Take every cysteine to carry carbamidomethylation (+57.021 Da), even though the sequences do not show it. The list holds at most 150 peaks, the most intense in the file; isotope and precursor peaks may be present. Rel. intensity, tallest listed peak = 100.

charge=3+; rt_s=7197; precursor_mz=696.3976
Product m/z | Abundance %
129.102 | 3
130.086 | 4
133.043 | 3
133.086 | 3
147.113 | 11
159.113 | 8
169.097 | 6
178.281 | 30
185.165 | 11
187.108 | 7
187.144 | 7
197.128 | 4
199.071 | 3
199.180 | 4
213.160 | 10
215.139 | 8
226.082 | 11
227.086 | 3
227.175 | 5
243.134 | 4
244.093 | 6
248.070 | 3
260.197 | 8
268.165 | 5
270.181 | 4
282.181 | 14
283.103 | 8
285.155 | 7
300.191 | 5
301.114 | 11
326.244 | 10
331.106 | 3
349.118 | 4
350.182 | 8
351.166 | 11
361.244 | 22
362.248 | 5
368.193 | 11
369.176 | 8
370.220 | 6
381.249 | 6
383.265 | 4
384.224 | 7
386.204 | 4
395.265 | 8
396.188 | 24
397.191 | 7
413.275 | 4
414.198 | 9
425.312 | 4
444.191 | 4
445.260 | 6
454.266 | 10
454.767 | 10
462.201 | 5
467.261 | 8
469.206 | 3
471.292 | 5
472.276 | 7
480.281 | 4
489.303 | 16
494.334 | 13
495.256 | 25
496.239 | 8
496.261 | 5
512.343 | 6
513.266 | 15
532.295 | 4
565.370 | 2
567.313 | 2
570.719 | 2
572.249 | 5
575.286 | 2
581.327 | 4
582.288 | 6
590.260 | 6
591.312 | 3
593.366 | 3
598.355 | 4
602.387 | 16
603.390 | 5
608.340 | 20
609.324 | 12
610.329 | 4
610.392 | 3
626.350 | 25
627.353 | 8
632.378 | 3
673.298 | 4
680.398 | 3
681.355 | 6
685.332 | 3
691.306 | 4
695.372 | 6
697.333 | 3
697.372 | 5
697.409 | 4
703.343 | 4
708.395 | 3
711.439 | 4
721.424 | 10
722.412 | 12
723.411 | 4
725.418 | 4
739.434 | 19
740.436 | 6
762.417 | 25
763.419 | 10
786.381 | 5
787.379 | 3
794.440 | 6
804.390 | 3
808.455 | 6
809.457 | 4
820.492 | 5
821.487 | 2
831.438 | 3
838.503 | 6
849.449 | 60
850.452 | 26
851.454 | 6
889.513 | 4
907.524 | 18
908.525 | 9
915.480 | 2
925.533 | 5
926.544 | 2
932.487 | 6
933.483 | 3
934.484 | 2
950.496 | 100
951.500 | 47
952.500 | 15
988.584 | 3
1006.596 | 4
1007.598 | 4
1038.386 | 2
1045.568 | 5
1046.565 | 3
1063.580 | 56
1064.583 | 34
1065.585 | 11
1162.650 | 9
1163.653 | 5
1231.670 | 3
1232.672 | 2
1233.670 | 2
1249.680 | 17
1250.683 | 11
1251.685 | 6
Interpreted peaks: 147.113 y1 +K, 260.197 y2 +L, 361.244 y3 +T, 489.303 y4 +Q, 602.387 y5 +L, 762.417 y6 +C, 849.449 y7 +S, 950.496 y8 +T, 1063.580 y9 +I, 532.295 y9^2+, 1162.650 y10 +V, 1249.680 y11 +S, 244.093 b2 +EN, 301.114 b3 +G, 414.198 b4 +L, 513.266 b5 +V, 626.350 b6 +I, 739.434 b7 +L, 838.503 b8 +V, 925.533 b9 +S, 129.102 y1-H2O, 130.086 y1-NH3, 471.292 y4-H2O, 472.276 y4-NH3, 831.438 y7-H2O, 932.487 y8-H2O, 1045.568 y9-H2O, 1231.670 y11-H2O, 226.082 b2-H2O, 283.103 b3-H2O, 396.188 b4-H2O, 495.256 b5-H2O, 496.239 b5-NH3, 608.340 b6-H2O, 609.324 b6-NH3, 721.424 b7-H2O, 722.412 b7-NH3, 820.492 b8-H2O, 907.524 b9-H2O, 1006.596 b10-H2O, 386.204 a4, 598.355 a6, 711.439 a7, 159.113 int VS-CO, 169.097 int VS-H2O, 185.165 int LV-CO, 187.108 int VS, 187.144 int IT-CO, 197.128 int IT-H2O, 199.180 int IL-CO, 213.160 int LV, 215.139 int IT, 227.175 int IL, 248.070 int SC, 270.181 int GLV, 282.181 int LVS-H2O, 285.155 int NGL, 300.191 int LVS, 326.244 int LVI, 331.106 int TSC-H2O, 349.118 int TSC, 383.265 int GLVI, 384.224 int NGLV, 413.275 int ILVS, 425.312 int VILV, 462.201 int ITSC, 133.043 Imm-C(cam), 227.086 b2-H2O iso1, 362.248 y3 iso1, 397.191 b4-H2O iso1, 496.261 b5-H2O iso1, 603.390 y5 iso1, 610.329 b6-NH3 iso1, 627.353 b6 iso1, 723.411 b7-NH3 iso1, 740.436 b7 iso1, 763.419 y6 iso1, 850.452 y7 iso1, 851.454 y7 iso2, 908.525 b9-H2O iso1, 926.544 b9 iso1, 933.483 y8-H2O iso1, 934.484 y8-H2O iso2, 951.500 y8 iso1, 952.500 y8 iso2, 1007.598 b10-H2O iso1, 1046.565 y9-H2O iso1, 1064.583 y9 iso1, 1065.585 y9 iso2, 1163.653 y10 iso1, 1232.672 y11-H2O iso1, 1233.670 y11-H2O iso2, 1250.683 y11 iso1, 1251.685 y11 iso2
Possible identities:
  ENGLVILVSVITSCLQTLK - almost certain, 99%
Molecular formula: C92H163N23O29S
Error: +0.1 ppm
Intensity explained: 78%
Bonds covered: 17 of 18
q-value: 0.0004
Source protein: Phosphoinositide 3-kinase regulatory subunit 4 (PIK3R4, Q99570)
Species: Homo sapiens
Precursor neutral mass: 2086.171 Da

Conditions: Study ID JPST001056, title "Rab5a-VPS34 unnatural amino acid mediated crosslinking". The sample originates from Homo sapiens. Sample conditions: material: SDS-PAGE gel band of crosslinked product (~126 kDa); treatment: crosslinking with Rab5a(Q79L)-GTP carrying BrCO6K at position 84; crosslinking partner: VPS34 complex II. Protease used: trypsin. Instrument used: Orbitrap Fusion Lumos.